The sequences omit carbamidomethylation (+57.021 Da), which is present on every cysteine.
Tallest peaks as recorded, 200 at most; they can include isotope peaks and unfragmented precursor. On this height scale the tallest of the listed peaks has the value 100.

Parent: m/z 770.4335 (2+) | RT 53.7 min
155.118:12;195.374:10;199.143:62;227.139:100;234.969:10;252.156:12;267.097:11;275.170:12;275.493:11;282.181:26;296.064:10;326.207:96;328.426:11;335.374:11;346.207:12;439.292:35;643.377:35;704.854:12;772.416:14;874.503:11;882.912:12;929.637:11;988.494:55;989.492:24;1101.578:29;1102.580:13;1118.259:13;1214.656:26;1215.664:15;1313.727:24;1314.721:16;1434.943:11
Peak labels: y3 = 275.17, y4 = 346.21, y7 = 643.38, y8 = 772.42, y10 = 988.49, y11 = 1101.58, y12 = 1214.66, y13 = 1313.73, b2 = 227.14, b3 = 326.21, b4 = 439.29, a2 = 199.14, y10+i = 989.49, y11+i = 1102.58, y12+i = 1215.66, y13+i = 1314.72
Possible sequences:
1. (+26)-TVVLLTDEPSLAAGK [fair]
Measured neutral mass: 1538.852 Da

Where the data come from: Sample: Flavobacterium johnsoniae UW101. Sample conditions: strain: UW101; extract: SDS-PAGE gel bands, trypsin digest. Protease for the digest: trypsin. Tandem mass spectra were obtained on Orbitrap Fusion Lumos.